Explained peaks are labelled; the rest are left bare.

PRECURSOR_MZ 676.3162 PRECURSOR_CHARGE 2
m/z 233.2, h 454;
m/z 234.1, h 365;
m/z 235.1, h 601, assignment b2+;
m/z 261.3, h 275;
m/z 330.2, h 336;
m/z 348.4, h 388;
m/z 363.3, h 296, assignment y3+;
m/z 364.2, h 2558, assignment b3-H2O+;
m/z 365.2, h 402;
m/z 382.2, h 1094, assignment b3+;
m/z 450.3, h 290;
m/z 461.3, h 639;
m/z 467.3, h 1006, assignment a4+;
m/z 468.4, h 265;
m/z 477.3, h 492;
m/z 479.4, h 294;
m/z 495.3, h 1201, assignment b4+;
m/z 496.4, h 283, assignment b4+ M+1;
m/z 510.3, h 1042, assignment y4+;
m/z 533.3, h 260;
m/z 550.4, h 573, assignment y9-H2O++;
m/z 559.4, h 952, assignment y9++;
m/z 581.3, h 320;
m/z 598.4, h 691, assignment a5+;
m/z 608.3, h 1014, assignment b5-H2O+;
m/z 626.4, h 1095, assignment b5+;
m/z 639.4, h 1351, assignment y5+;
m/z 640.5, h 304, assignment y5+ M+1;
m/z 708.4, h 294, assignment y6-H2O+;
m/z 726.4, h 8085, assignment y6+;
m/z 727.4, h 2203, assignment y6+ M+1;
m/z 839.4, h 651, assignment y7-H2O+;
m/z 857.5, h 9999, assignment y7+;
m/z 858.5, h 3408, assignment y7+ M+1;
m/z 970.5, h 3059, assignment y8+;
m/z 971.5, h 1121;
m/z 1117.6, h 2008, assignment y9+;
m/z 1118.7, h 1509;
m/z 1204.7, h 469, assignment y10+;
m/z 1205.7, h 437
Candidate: FSFLMSEFESK
Chance of being right: 99%
Mods: none
Molecular formula: C63H90N12O19S
Error: +0.9 ppm
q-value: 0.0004
Protein's organism: Mesomycoplasma hyopneumoniae
Measured neutral mass: 1350.618 Da
Order not shown by the fragments: E9-K11

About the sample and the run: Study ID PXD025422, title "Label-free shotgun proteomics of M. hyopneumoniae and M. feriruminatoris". The study covers Mesomycoplasma hyopneumoniae 232 and Mycoplasma feriruminatoris. Whole-proteome label-free shotgun comparison of a slow-growing mycoplasma (M. hyopneumoniae) and a fast-growing one (M. feriruminatoris) to study proteome features linked to growth rate. Cells of each species were grown in their own medium, lysed with urea or SDS buffer, with two biological replicates per condition and species. Sample details: strain: 232; material: cells; medium: Hayflick medium without glucose with 0.5% sodium pyruvate; time: 48 h growth. The protease here was trypsin. Mass spectrometer: LTQ Orbitrap Velos. Fragmentation method: CID. MS2 resolution: low (0.5 m/z tolerance).